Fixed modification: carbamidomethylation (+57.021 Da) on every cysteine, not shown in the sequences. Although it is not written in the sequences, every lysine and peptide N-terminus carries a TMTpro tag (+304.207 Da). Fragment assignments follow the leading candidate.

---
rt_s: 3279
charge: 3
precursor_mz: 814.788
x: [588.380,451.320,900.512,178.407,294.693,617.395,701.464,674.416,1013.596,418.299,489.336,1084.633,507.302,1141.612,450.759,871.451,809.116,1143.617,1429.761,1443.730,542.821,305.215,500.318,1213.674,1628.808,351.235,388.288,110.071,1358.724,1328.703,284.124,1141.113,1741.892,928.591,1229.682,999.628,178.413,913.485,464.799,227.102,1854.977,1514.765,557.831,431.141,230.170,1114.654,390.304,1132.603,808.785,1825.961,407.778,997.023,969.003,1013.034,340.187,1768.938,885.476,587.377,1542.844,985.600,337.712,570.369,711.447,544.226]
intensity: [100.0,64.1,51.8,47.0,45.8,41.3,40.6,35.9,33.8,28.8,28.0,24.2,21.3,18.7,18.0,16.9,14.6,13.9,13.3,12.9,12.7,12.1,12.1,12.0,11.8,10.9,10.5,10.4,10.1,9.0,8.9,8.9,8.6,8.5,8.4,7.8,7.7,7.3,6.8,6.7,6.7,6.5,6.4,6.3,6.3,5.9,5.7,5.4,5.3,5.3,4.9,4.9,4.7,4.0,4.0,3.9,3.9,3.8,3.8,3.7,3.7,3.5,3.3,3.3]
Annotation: 451.320 = y1, 588.380 = y2, 294.693 = y2^2+, 701.464 = y3, 351.235 = y3^2+, 407.778 = y4^2+, 928.591 = y5, 464.799 = y5^2+, 999.628 = y6, 500.318 = y6^2+, 1114.654 = y7, 557.831 = y7^2+, 1229.682 = y8, 1358.724 = y9, 1429.761 = y10, 1542.844 = y11, 1768.938 = y13, 1825.961 = y14, 913.485 = y14^2+, 1013.034 = y16^2+, 418.299 = b1, 489.336 = b2, 617.395 = b3, 674.416 = b4, 900.512 = b6, 1013.596 = b7, 1084.633 = b8, 1213.674 = b9, 1328.703 = b10, 1443.730 = b11, 1514.765 = b12, 1628.808 = b13, 1741.892 = b14, 1854.977 = b15, 570.369 = y2-H2O, 969.003 = y15-NH3^2+, 390.304 = a1, 985.600 = a7, 808.785 = parent-H2O^3+, 809.116 = parent-NH3^3+, 227.102 = internal PE, 284.124 = internal GPE, 340.187 = internal PEL, 431.141 = internal AEDD, 110.071 = imm H, 305.215 = intact tag
Peptide: LAQGPELAEDDANLLHK, 0.99
Calculated mass: 2441.3411 Da; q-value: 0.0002; Protein match: Actin-binding protein WASF1 (WASF1, Q92558); Protein positions: 207-223; Taxon: Homo sapiens; Precursor neutral mass: 2441.342 Da; Residues the ladder does not order: P5-E6

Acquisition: Taxon: Homo sapiens. HCT116 NP-40 lysates treated 30 min with 1 mM metabolite or water, heated 48-58 °C, soluble fraction pooled, SP3 trypsin/LysC digestion, TMTpro labelling, basic RP fractionation (12 fractions), nanoLC-MS/MS on Orbitrap Fusion Lumos, HCD MS2. Recorded for this sample: strain: HCT116; material: cell lysate; extract: soluble fraction after 48-58 °C heat gradient; multiplexed treatments: water control, O-acetyl-ADP-ribose, ADP-ribose, nicotinamide, NAD, AMP (1 mM each). The digest was prepared with trypsin. MS/MS on Orbitrap Fusion Lumos, fragmentation by HCD.